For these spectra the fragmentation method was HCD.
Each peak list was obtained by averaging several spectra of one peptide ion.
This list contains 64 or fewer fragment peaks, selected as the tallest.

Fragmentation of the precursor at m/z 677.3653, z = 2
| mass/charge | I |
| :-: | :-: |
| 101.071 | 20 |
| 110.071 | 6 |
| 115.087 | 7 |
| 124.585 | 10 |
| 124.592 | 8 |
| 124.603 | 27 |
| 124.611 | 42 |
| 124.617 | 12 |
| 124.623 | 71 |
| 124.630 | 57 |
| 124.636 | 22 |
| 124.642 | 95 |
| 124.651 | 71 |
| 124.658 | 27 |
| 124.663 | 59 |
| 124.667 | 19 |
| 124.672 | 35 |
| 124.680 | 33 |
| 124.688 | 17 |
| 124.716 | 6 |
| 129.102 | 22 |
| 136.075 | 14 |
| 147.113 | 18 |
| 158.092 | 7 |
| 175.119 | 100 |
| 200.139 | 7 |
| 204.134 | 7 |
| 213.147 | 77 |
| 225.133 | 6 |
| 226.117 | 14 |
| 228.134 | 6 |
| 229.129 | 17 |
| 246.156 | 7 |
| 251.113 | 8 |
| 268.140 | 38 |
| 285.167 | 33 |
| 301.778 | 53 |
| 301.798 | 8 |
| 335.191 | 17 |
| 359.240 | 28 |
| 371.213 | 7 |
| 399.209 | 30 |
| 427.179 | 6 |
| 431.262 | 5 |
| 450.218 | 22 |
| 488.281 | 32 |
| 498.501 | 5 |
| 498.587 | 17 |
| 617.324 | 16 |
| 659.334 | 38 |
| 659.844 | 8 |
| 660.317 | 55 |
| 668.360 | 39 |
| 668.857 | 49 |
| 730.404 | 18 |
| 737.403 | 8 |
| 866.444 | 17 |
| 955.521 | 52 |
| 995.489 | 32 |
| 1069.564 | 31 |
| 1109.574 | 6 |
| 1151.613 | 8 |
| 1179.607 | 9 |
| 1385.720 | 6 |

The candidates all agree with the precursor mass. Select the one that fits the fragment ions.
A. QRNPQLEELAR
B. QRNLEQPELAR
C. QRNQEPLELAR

QRNPQLEELAR, labeled A. Compare the matched b and y ions: 14 for A, 11 for B and 11 for C.

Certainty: 99%
Annotation:
| m/z | ion |
|---|---|
| 101.071 | a1+ |
| 158.092 | y1-NH3+ |
| 175.119 | y1+ |
| 229.129 | y2-NH3+ |
| 246.156 | y2+ |
| 268.140 | b2-NH3+ |
| 285.167 | b2+ |
| 359.240 | y3+ |
| 371.213 | a3+ |
| 399.209 | b3+ |
| 488.281 | y4+ |
| 617.324 | y5+ |
| 668.360 | prec-H2O++ |
| 668.857 | prec-NH3++ |
| 730.404 | y6+ |
| 737.403 | b6+ |
| 866.444 | b7+ |
| 955.521 | y8+ |
| 995.489 | b8+ |
| 1069.564 | y9+ |
| 1151.613 | a10+ |
| 1179.607 | b10+ |